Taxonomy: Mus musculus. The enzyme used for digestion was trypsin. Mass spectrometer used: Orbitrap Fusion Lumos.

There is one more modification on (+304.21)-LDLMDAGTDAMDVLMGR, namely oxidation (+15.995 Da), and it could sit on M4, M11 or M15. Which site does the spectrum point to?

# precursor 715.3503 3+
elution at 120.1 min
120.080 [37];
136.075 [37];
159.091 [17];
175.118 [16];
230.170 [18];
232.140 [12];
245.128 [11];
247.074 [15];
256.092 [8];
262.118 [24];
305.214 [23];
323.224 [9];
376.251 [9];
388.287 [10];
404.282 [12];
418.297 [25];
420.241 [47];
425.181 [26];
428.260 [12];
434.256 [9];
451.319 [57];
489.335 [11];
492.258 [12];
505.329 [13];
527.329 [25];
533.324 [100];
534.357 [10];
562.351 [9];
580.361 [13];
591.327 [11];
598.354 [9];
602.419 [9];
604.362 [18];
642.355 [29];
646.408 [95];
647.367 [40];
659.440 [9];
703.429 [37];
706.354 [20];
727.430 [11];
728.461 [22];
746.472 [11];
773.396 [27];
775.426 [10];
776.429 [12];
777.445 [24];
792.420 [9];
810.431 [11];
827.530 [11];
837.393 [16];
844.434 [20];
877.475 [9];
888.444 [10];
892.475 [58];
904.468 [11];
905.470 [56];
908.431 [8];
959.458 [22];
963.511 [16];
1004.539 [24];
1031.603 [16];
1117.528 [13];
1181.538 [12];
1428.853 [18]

The modification is assigned to M15: (+304.21)-LDLMDAGTDAMDVLM(+15.99)GR. Localization to M15 is in line with y(4) at 492.258, y(5) at 591.327 and y(6) at 706.354; localization to M11 is not. What is seen for y(6) at 706.354, b(4) at 777.445 and b(5) at 892.475 fits M15 and does not fit M4.

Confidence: very high
Peak annotations: y(1) 175.118; y(2) 232.140; y(4) 492.258; y(5) 591.327; y(6) 706.354; y(7) 837.393; y(8) 908.431; b(1) 418.297; b(2) 533.324; b(3) 646.408; b(4) 777.445; b(5) 892.475; b(6) 963.511; y(4)-CH4SO 428.260; y(5)-CH4SO 527.329; y(6)-CH4SO 642.355; y(7)-CH4SO 773.396; y(8)-CH4SO 844.434; y(9)-CH4SO 959.458; y(11)-CH4SO 1117.528; a(2) 505.329; tag ion 305.214